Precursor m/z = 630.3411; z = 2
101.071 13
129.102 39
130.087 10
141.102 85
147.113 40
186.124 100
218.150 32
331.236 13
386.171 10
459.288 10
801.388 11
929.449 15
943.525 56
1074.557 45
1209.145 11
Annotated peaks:
  186.124 b1
  943.525 y9
  1074.557 y10
  147.113 y1
  129.102 y1-H2O
  218.150 y2
  929.449 b8
  101.071 imm(Q)
  331.236 y3
  801.388 b7
  459.288 y4
  130.087 y1-NH3
Peptide: (cam)-KMGEQAVQLAK [likely] / K(cam)MGEQAVQLAK [long shot]
The peaks do not settle the modification site.
Protein match: Propionyl-CoA carboxylase alpha chain, mitochondrial (pcca-1, Q19842); Protein positions: 301-311; Protein's organism: Caenorhabditis elegans; Observed mass: 1258.668 Da

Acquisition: Sample from Caenorhabditis elegans. Sample conditions: material: whole animals, neuronal proteins labelled by TurboID; genotype: pkc-1(nj3) loss of function; pan-neuronal TurboID; time: young adult; extract: streptavidin-enriched proteins, total peptides. enzyme=trypsin. Instrument = Q Exactive HF; fragmentation = HCD.